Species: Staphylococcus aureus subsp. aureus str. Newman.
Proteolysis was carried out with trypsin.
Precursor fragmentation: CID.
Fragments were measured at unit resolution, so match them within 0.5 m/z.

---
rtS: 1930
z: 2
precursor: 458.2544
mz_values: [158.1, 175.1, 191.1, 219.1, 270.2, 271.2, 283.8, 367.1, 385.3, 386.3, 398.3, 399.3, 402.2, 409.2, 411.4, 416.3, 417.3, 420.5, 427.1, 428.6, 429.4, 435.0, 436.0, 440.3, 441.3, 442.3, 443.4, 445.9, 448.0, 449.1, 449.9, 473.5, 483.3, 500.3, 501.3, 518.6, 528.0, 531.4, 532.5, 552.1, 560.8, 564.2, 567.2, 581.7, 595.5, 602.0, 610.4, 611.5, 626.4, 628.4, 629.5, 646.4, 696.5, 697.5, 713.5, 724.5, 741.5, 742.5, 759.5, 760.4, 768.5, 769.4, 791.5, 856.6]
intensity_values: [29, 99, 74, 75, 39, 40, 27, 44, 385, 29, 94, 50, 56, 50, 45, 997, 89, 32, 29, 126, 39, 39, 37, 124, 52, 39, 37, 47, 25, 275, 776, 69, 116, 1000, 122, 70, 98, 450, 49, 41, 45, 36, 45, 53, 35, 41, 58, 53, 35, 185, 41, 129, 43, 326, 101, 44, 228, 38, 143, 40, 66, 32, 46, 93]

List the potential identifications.
RIDDQLR
Est. probability: 0.99
Lower-ranked matches: none close

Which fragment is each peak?
mz,ion
158.1,y1-NH3
175.1,y1
385.3,b3
386.3,b3 isotope
398.3,y3-H2O
416.3,y3
417.3,y3 isotope
483.3,b4-NH3
500.3,b4
501.3,b4 isotope
531.4,y4
532.5,y4 isotope
610.4,b5-H2O
628.4,b5
646.4,y5
713.5,a6
724.5,b6-NH3
741.5,b6
759.5,y6
760.4,y6 isotope

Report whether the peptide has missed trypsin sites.
Number missed: 1, directly after R1.

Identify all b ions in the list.
b3, b4, b5 and b6.

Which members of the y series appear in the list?
y1, y3, y4, y5 and y6.